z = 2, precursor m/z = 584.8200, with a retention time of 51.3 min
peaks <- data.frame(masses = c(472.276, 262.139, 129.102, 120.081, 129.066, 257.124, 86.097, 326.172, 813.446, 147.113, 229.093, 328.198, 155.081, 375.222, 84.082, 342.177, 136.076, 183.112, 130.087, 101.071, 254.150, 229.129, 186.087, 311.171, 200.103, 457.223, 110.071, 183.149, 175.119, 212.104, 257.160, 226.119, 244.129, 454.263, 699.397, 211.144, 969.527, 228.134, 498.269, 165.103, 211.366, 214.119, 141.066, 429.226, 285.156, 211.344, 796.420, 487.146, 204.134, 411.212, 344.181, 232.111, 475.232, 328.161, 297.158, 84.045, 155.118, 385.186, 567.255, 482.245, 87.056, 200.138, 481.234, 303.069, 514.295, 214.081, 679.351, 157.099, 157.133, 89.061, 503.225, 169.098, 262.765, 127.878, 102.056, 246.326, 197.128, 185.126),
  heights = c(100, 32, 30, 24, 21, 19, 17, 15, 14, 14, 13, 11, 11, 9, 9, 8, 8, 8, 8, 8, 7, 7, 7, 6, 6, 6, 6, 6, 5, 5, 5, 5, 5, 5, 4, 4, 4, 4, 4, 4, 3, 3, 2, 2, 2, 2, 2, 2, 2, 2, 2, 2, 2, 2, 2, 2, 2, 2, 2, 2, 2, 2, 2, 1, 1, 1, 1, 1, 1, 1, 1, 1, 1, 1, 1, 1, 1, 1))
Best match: AGAGVNNIPLDK (80%); else AGAGVNNIPVEK (15%)
The evidence is split between these peptides.
Observed mass: 1167.625 Da
Fragment annotation (top candidate): 84.082 [immonium K-NH3], 86.097 [immonium L/I], 87.056 [immonium N], 101.071 [a2], 129.066 [b2], 129.102 [y1-H2O], 130.087 [y1-NH3], 147.113 [y1], 157.099 [int GV], 183.149 [int IP-CO], 186.087 [int GAG], 200.103 [b3], 200.138 [int NI-CO], 211.144 [int IP], 214.119 [int VN], 228.134 [int NI], 229.093 [int NN], 229.129 [a4], 244.129 [y2-H2O], 257.124 [b4], 262.139 [y2], 285.156 [int GAGV], 326.172 [int PLD], 328.161 [int VNN], 342.177 [int NNI], 375.222 [y3], 454.263 [y4-H2O], 472.276 [y4], 567.255 [b7-NH3], 679.351 [b8-H2O], 699.397 [y6], 796.420 [y7-NH3], 813.446 [y7], 969.527 [y9]

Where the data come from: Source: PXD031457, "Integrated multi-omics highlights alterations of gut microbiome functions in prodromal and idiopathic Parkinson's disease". The sample: organism: human gut metagenome; material: feces. Proteolysis: trypsin. The measurements were made on Q Exactive HF.